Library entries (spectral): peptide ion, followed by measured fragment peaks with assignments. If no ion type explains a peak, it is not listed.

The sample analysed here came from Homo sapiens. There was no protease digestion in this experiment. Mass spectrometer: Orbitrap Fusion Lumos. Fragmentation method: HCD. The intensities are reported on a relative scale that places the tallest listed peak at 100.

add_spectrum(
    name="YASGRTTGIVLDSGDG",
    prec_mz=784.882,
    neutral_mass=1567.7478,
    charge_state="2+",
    mz_values=[1006.53, 907.46, 1234.65, 1119.62, 978.54, 1091.62, 136.08, 879.47, 335.12, 260.09, 794.38, 191.07, 375.11, 1334.66, 207.11, 737.36, 229.12, 563.23, 432.14, 203.07, 235.11, 317.11, 173.06, 242.08, 503.77, 454.24, 145.06, 328.19, 450.15, 248.09, 1378.69, 1247.62, 316.15, 535.26, 213.16, 159.08, 915.44, 1172.59, 1321.67, 185.16, 636.31, 545.22],
    intensity_values=[100, 83, 64, 57, 50, 29, 26, 24, 21, 20, 20, 20, 19, 17, 16, 15, 15, 12, 12, 12, 11, 11, 11, 10, 10, 9, 9, 9, 8, 7, 7, 7, 7, 6, 6, 6, 6, 6, 5, 5, 5, 5],
    assignment=["b10", "b9", "b12", "b11", "a10", "a11", "imm(Y)", "a9", "y4", "int(DSG)", "b8", "y2", "int(DSGD)", "y14", "a2", "b7", "int(LD)", "y6", "y5-H2O", "int(DS)", "b2", "y4-H2O", "y2-H2O", "int(DSG-H2O)", "b10^2", "b9^2", "int(SG)", "int(VLD)", "y5", "y3", "b14", "y13", "int(LDS)", "b5", "int(IV)", "int(AS)", "y10-H2O", "y12-H2O", "b13", "int(IV-CO)", "b6", "y6-H2O"]
)
Conf.: 99%

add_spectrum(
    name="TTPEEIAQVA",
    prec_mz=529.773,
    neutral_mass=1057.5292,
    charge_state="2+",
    mz_values=[189.12, 175.11, 203.10, 671.32, 299.17, 653.31, 724.35, 870.42, 742.36, 558.24, 852.41, 171.11, 388.22, 540.23, 282.15],
    intensity_values=[100, 67, 67, 63, 59, 50, 36, 34, 29, 28, 25, 17, 14, 12, 11],
    assignment=["y2", "a2", "b2", "b6", "y3-H2O", "b6-H2O", "b7-H2O", "b8", "b7", "b5", "b8-H2O", "y2-H2O", "y4", "b5-H2O", "b3-H2O"]
)
Conf.: 99%

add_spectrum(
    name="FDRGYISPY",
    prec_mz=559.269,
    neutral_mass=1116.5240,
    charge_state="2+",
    mz_values=[279.13, 839.40, 821.39, 811.41, 752.37, 724.38, 366.17, 639.29, 185.09, 468.73, 157.10, 611.29, 136.08, 120.08, 182.08, 419.20, 411.20, 681.33, 550.26, 201.12, 459.73],
    intensity_values=[100, 80, 35, 26, 23, 20, 13, 11, 6, 5, 5, 4, 4, 4, 3, 3, 2, 2, 1, 1, 1],
    assignment=["y2", "b7", "b7-H2O", "a7", "b6", "a6", "y3", "b5", "int(SP)", "b8^2", "int(SP-CO)", "a5", "imm(Y)", "imm(F)", "y1", "b3", "b7-H2O^2", "y6-H2O", "precursor-H2O^2", "int(IS)", "b8-H2O^2"]
)
Conf.: 99%

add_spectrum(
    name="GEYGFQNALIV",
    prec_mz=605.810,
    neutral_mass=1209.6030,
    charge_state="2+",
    mz_values=[231.17, 867.36, 980.45, 118.09, 136.08, 850.34, 963.42, 120.08, 796.33, 187.07, 199.18, 962.44, 159.08, 682.29, 299.17, 227.18, 664.27, 314.15, 779.30, 849.35, 427.23, 350.13, 496.22, 276.13, 407.16, 952.45, 554.23, 243.11, 461.21, 526.23, 213.16, 447.20, 298.21],
    intensity_values=[100, 76, 64, 61, 60, 52, 50, 48, 34, 33, 27, 26, 25, 23, 20, 20, 19, 18, 17, 17, 16, 14, 12, 11, 11, 11, 10, 10, 8, 7, 7, 6, 6],
    assignment=["y2", "b8", "b9", "y1", "imm(Y)", "b8-NH3", "b9-NH3", "imm(F)", "b7", "b2", "int(LI-CO)", "b9-H2O", "a2", "b6", "int(NAL)", "int(LI)", "b6-H2O", "int(QNA)", "b7-NH3", "b8-H2O", "int(QNAL)", "b3", "int(YGFQ)", "int(FQ)", "b4", "a9", "b5", "int(QN)", "int(FQNA)", "a5", "y2-H2O", "int(GFQN)", "int(ALI)"]
)
Conf.: 99%

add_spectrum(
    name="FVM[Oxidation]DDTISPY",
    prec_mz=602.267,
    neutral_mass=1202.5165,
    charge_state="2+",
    mz_values=[279.13, 136.08, 182.08, 366.17, 120.08, 725.28, 580.29, 394.18, 707.27, 219.15, 378.10, 479.14, 624.23, 247.14, 477.16, 509.21, 861.39],
    intensity_values=[100, 19, 17, 17, 16, 8, 8, 7, 6, 6, 5, 5, 5, 4, 3, 3, 2],
    assignment=["y2", "imm(Y)", "y1", "y3", "imm(F)", "b6", "y5", "b3", "b6-H2O", "a2", "int(M[Oxidation]DD)", "int(M[Oxidation]DDT)", "b5", "b2", "int(VM[Oxidation]DD)", "b4", "b8-CH4SO"]
)
Conf.: 99%